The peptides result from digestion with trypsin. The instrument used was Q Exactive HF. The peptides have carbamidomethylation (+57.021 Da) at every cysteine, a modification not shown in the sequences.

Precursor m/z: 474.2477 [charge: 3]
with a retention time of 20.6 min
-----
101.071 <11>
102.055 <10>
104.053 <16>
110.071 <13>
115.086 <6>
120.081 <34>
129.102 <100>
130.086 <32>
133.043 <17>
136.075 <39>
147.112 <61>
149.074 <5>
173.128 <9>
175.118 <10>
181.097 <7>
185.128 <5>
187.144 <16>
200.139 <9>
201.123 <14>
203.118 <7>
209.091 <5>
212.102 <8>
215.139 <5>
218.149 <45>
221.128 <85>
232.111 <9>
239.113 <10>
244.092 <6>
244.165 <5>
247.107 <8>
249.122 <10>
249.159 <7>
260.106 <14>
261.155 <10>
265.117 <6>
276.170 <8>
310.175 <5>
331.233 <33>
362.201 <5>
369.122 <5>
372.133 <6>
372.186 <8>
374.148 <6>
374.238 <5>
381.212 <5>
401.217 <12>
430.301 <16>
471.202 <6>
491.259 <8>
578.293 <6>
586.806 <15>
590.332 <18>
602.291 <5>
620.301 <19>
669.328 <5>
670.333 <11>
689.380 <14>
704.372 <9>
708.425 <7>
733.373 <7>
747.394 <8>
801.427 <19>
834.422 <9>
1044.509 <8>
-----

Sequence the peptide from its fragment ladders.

Converting the precursor at m/z 474.2477 (3+) to neutral mass gives 1419.721 Da.

The y-ion series, read from the C-terminus, with a start of 19.018 (water plus a proton):
y1 147.112: +128.094 = K
y2 218.149: +71.037 = A
y3 331.233: +113.084 = L/I
y4 430.301: +99.068 = V
y5 590.332: +160.031 = C(+57.02)
y6 704.372: +114.040 = N
y7 801.427: +97.055 = P
y9 1044.509: +243.082 = perhaps D + Q, or E + N, or G + W (order unknown)
How far from the last y ion to MH+? 376.22 = a gap, not read here

The b ladder begins at 1.007 (a proton) and is read from the N-terminus:
b2 249.122: +248.115 = perhaps F + T (order unknown)
b4 491.259: +242.137 = perhaps E + L/I, or K + N (order unknown)
b5 620.301: +129.042 = E

The complement of y 1044.509 lies 128.10 from b 249.122: K
The complement of y 1044.509 lies 114.03 from b 491.259: N

These singly charged ions give only part of the sequence: [gap 248.115]KNEPNCVLAK. Each L may be isoleucine.

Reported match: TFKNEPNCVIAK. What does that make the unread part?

248.115 = TF (calculated 248.116)
The peptide's calculated mass is 1419.718 Da.

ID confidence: high
Peak assignments: 102.055 = E immonium; 120.081 = F immonium; 129.102 = y1-H2O; 130.086 = y1-NH3; 133.043 = C(cam) immonium; 147.112 = y1; 185.128 = int IA; 200.139 = y2-H2O; 201.123 = y2-NH3; 212.102 = int PN; 218.149 = y2; 221.128 = a2; 232.111 = int CV-CO; 244.092 = int NE; 249.122 = b2; 260.106 = int CV; 276.170 = int FK; 331.233 = y3; 372.133 = int PNC; 372.186 = int KNE; 374.148 = int NCV; 401.217 = y7++; 430.301 = y4; 471.202 = int PNCV; 491.259 = b4; 578.293 = y10-NH3++; 586.806 = y10++; 590.332 = y5; 602.291 = b10++; 620.301 = b5; 704.372 = y6; 801.427 = y7; 1044.509 = y9